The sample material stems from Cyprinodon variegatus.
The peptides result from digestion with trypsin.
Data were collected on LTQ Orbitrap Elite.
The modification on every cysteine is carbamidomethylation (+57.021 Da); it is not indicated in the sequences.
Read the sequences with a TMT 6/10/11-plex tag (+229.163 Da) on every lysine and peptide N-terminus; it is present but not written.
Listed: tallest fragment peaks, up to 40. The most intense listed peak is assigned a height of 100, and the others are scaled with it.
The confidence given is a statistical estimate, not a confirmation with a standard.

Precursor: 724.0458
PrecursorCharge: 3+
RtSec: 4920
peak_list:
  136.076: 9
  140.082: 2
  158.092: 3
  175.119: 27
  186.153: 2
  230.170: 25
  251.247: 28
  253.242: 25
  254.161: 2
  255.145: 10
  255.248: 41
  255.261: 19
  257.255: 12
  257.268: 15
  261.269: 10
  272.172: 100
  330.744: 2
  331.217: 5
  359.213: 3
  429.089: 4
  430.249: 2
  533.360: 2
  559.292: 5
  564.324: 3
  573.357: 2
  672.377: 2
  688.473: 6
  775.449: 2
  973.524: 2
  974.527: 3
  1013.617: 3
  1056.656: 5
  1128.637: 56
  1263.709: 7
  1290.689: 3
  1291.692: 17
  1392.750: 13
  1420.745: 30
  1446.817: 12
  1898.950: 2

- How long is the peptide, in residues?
  Peptide length = 15 residues.

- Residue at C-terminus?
  That is arginine (R).

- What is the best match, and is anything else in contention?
  - TKPGGNDYEIYSDPR, high

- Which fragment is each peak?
  136.076: Y immonium, 158.092: y1-NH3, 175.119: y1, 230.170: cleaved tag, 254.161: y2-H2O, 255.145: y2-NH3, 272.172: y2, 331.217: b1, 688.473: b2, 1013.617: b6, 1128.637: b7, 1263.709: a8, 1291.692: b8, 1392.750: a9, 1420.745: b9, 1898.950: b13

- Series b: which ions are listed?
  b1, b2, b6, b7, b8, b9 and b13.